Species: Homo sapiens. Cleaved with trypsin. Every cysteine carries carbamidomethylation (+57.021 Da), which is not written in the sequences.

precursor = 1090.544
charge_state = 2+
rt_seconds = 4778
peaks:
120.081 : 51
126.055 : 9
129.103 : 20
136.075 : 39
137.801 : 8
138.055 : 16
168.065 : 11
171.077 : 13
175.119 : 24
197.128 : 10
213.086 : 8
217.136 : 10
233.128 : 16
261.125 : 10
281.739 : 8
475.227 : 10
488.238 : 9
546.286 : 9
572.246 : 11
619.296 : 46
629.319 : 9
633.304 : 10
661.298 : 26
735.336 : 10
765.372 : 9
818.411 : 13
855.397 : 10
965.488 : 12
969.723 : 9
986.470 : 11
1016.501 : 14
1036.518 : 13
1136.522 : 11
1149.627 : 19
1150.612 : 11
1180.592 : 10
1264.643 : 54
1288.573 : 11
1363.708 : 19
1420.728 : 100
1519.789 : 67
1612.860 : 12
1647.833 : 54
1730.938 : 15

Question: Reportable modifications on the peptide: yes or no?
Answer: No, none to report.

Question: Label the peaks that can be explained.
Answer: 175.12 = y1 +R; 818.41 = y6; 965.49 = y7 +F; 1036.52 = y8 +A; 1149.63 = y9 +L; 1264.64 = y10 +D; 1363.71 = y11 +V; 1420.73 = y12 +G; 1519.79 = y13 +V; 1647.83 = y15 +GA; 661.30 = b8; 572.25 = b7-H2O; 633.30 = a8; 233.13 = internal PY-CO; 261.13 = internal PY; 120.08 = F immonium; 136.08 = Y immonium

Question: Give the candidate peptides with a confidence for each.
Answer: ASGGPYGAVGVDLAFEQLLCR
Match confidence: very high

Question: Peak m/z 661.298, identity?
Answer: That peak, m/z 661.298, is b8: the first 8 residues (ASGGPYGA), charge 1+.

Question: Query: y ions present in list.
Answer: y1, y6, y7, y8, y9, y10, y11, y12, y13 and y15.

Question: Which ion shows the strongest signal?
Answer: The ion at m/z 1420.728 is y12, corresponding to the last 12 residues (GVDLAFEQLLCR), charge 1+.